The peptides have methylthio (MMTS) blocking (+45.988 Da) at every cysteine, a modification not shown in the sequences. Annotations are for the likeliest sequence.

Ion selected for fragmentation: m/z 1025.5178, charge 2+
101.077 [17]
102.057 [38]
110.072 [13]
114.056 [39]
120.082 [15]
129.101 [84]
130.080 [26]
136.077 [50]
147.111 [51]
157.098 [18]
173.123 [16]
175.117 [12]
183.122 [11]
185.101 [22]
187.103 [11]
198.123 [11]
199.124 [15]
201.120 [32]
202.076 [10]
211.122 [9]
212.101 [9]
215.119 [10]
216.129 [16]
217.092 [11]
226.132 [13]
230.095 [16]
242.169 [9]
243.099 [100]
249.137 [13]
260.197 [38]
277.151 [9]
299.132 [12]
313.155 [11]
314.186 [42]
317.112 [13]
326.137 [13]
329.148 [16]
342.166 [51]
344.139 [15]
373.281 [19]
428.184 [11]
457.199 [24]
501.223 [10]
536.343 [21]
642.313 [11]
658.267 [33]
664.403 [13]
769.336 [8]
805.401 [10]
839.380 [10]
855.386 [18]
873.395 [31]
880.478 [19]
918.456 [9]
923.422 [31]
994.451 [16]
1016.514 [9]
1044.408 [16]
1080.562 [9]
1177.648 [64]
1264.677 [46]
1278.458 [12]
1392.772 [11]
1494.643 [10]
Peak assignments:
114.056,b_1
129.101,y_1-H2O
136.077,immonium Y
147.111,y_1
243.099,b_2
260.197,y_2
317.112,int. DNS
329.148,int. VDN
342.166,b_3
373.281,y_3
536.343,y_4
642.313,int. PSLSEQ
658.267,b_6
664.403,y_5
769.336,b_7-NH3
839.380,b_15^2+
855.386,b_8-H2O
873.395,b_8
880.478,y_7
1016.514,prec-H2O^2+
1177.648,y_10
1264.677,y_11
1392.772,y_12
Likeliest peptide: [Acetyl]-AEVDNSKSPSLSEQYLLK
P(correct): 99%
Alternatives: nothing close
Modifications: acetylation on the N-terminus; Formula: C89H144N22O33; Mass error: -2.7 ppm; Bonds covered: 12 of 17; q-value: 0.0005; Precursor neutral mass: 2049.021 Da; Order not shown by the fragments: D4-S6, P9-L11, S12-E13

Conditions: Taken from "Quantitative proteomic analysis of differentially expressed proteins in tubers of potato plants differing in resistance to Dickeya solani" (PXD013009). Sample origin: Solanum tuberosum. Sample details: material: tuber tissue. The proteins were cleaved with trypsin. The mass spectrometer used for acquisition was Q Exactive.